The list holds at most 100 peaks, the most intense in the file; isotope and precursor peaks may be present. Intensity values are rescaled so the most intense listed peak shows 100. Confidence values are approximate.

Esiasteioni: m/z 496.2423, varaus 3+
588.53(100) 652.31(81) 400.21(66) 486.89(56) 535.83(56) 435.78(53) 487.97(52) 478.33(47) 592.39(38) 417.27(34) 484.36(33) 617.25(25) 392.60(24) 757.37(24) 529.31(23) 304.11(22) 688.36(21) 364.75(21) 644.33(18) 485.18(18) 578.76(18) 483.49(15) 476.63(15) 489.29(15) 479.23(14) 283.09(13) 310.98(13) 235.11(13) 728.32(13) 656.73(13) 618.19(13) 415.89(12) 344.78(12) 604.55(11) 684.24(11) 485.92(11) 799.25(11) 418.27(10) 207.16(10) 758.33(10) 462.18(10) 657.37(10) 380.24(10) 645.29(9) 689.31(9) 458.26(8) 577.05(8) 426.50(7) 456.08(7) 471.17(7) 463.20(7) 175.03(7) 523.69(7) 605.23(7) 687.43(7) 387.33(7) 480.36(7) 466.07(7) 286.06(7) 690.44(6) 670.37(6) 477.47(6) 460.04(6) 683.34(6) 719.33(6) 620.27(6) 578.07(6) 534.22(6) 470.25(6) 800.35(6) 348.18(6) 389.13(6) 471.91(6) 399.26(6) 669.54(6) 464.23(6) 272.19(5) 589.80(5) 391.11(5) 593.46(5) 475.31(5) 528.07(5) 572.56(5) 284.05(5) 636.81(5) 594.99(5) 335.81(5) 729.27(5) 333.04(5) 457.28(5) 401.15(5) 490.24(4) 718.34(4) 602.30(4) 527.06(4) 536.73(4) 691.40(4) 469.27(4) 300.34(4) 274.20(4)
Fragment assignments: {"175.03": "y1+ +R", "304.11": "y2+ +E", "417.27": "y3+ +L", "617.25": "y5+ +EA", "688.36": "y6+ +A", "344.78": "y6++", "380.24": "y7++ +A", "415.89": "y8++ +A", "728.32": "b7+", "364.75": "b7++", "799.25": "b8+ +A", "400.21": "b8++", "435.78": "b9++ +A", "535.83": "b11++ +EA", "592.39": "b12++ +L", "656.73": "b13++ +E", "470.25": "y4-H2O+", "418.27": "y3+ iso1", "618.19": "y5+ iso1", "689.31": "y6+ iso1", "729.27": "b7+ iso1", "800.35": "b8+ iso1"}
Peptide: QQEAAEAAAEALER
Estimated probability: 99%
Other candidates: nothing close
Monoisotopic mass: 1485.7059 Da
Error: -0.6 ppm
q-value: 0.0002
Neutral mass: 1485.705 Da

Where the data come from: Source species: Chlamydomonas reinhardtii. Recorded for this sample: run type: fraction series; strain: UTEX 2337 (cell wall-less); material: whole cells; extract: nuclear extract (CelLytic PN kit); method: size exclusion fractionation (BioSep-SEC-s4000), Orbitrap Fusion; fraction: 14. The proteins had been digested by trypsin. Expect fragment mass errors of up to 0.5 m/z.